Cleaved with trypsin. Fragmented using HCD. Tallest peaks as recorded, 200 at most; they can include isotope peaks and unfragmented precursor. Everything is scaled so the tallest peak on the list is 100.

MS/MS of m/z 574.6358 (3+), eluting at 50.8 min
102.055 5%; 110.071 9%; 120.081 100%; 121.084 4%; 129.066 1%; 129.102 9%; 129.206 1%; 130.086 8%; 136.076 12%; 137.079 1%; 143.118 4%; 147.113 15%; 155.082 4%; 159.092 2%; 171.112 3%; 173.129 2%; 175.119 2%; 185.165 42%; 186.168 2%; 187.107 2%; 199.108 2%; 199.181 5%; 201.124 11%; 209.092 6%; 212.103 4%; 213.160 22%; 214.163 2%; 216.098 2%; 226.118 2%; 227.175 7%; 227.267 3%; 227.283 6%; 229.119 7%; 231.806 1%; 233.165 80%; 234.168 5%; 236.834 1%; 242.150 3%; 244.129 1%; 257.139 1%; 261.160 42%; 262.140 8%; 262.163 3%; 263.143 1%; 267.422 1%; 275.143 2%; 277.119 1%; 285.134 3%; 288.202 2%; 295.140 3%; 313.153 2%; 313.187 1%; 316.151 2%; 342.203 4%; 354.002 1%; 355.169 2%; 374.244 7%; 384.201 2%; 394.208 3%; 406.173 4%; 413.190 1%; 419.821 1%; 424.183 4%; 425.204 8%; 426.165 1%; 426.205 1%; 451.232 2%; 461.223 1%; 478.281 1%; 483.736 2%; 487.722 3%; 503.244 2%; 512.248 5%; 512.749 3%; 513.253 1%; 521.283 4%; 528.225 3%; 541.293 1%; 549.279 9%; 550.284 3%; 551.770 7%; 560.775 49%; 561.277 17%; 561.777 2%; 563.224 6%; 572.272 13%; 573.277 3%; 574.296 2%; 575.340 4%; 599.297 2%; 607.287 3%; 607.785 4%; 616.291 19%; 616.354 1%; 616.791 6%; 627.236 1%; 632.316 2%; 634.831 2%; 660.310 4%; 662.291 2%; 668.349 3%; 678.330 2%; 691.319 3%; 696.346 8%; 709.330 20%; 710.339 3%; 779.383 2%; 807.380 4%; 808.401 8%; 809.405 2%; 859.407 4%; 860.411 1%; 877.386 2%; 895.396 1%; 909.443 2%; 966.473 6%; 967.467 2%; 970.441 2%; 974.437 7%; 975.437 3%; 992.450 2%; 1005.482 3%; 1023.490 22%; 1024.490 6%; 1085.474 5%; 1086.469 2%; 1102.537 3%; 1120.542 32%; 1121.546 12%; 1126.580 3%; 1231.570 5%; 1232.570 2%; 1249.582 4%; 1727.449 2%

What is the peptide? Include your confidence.
FLLVEPGGTVHFYDK - 0.99

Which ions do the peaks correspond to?
147.113 (y1); 262.140 (y2); 425.204 (y3); 572.272 (y4); 709.330 (y5); 355.169 (y5++); 808.401 (y6); 909.443 (y7); 966.473 (y8); 483.736 (y8++); 1023.490 (y9); 512.248 (y9++); 1120.542 (y10); 560.775 (y10++); 1249.582 (y11); 261.160 (b2); 374.244 (b3); 129.102 (y1-H2O); 130.086 (y1-NH3); 244.129 (y2-H2O); 691.319 (y5-H2O); 1005.482 (y9-H2O); 503.244 (y9-H2O++); 1102.537 (y10-H2O); 551.770 (y10-H2O++); 1231.570 (y11-H2O); 616.291 (y11-H2O++); 779.383 (b14-H2O++); 233.165 (a2); 155.082 (internal PG); 173.129 (internal TV-CO); 185.165 (internal LV-CO); 199.181 (internal LL-CO); 201.124 (internal TV); 212.103 (internal PGG); 213.160 (internal LV); 216.098 (internal GGT); 227.175 (internal LL); 229.119 (internal VE); 257.139 (internal HF-CO); 285.134 (internal HF); 313.153 (internal PGGT); 342.203 (internal LVE); 384.201 (internal VHF); 426.165 (internal FYD); 549.279 (internal PGGTVH); 563.224 (internal HFYD); 102.055 (E immonium); 110.071 (H immonium); 120.081 (F immonium); 136.076 (Y immonium); 121.084 (F immonium isotope); 137.079 (Y immonium isotope); 186.168 (internal LV-CO isotope); 214.163 (internal LV isotope); 234.168 (a2 isotope); 262.163 (b2 isotope); 263.143 (y2 isotope); 426.205 (y3 isotope); 512.749 (y9++ isotope); 513.253 (y9++ 2nd isotope); 550.284 (internal PGGTVH isotope); 561.277 (y10++ isotope); 561.777 (y10++ 2nd isotope); 573.277 (y4 isotope); 616.791 (y11-H2O++ isotope); 710.339 (y5 isotope); 809.405 (y6 isotope); 1024.490 (y9 isotope); 1121.546 (y10 isotope); 1232.570 (y11-H2O isotope)